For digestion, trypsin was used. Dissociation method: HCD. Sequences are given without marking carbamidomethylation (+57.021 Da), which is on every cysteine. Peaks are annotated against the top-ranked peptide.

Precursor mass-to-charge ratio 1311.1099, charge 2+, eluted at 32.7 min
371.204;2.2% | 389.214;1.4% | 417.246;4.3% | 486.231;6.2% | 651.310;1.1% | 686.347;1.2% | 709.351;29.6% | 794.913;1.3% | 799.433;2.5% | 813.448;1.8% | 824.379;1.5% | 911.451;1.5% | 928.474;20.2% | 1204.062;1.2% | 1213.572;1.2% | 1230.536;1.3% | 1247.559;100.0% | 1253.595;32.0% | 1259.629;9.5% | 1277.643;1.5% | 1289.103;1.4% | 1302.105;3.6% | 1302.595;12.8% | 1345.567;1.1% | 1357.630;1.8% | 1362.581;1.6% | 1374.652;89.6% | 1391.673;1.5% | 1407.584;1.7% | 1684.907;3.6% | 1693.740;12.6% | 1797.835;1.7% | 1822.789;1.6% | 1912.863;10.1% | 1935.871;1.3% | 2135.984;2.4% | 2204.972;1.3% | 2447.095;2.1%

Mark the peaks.
417.246 y3
709.351 y5
824.379 y6
1247.559 y9
1362.581 y10
1693.740 y13
1822.789 y14
1935.871 y15
2135.984 y17
1204.062 y19^2+
1253.595 y20^2+
371.204 b3
486.231 b4
686.347 b6
799.433 b7
928.474 b8
1259.629 b11
1374.652 b12
1797.835 b15
1912.863 b16
2204.972 b18
2447.095 b20
1230.536 y9-NH3
1345.567 y10-NH3
911.451 b8-NH3
1357.630 b12-NH3
1302.105 parent-H2O^2+
1302.595 parent-NH3^2+

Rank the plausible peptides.
1. DVRDTVLEPYADPYYDYEIER (prob. 0.99)